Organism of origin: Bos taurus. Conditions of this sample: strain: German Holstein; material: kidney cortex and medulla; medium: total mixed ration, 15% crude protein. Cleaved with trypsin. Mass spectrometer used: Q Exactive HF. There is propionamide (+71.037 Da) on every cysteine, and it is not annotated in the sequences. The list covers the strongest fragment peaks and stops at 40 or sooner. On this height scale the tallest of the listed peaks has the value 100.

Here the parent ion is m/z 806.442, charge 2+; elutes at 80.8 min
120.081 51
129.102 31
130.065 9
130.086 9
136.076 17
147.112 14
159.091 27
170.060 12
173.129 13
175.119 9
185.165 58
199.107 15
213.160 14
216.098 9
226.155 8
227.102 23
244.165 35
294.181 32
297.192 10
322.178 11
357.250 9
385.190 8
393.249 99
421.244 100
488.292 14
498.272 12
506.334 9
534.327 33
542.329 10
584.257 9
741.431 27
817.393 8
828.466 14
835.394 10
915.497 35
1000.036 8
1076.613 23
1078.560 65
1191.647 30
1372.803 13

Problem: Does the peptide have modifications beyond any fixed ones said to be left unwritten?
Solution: Yes, it carries cyclisation to pyroglutamate on the N-terminus.

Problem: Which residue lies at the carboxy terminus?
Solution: Lysine, i.e. K.

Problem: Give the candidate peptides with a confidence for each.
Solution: [Gln->pyro-Glu]-QPLVIYSSPGVMLPK 99%

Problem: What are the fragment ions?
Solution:
147.112: y1
244.165: y2
357.250: y3
488.292: y4
741.431: y7
828.466: y8
915.497: y9
1078.560: y10
1191.647: y11
322.178: b3
421.244: b4
534.327: b5
129.102: y1-H2O
130.086: y1-NH3
226.155: y2-H2O
294.181: a3
393.249: a4
506.334: a5
185.165: LV-CO internal
213.160: LV internal
385.190: PGVM internal
498.272: PGVML internal
136.076: immonium Y

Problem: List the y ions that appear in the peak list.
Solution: y1, y2, y3, y4, y7, y8, y9, y10 and y11.

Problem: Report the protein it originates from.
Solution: Carnitine O-acetyltransferase (CRAT, Q08DN5), residues 112 to 126.

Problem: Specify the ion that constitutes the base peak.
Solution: It is b4 at m/z 421.244: the first 4 residues (QPLV), charge 1+.

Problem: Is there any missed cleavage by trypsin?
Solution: No site was missed.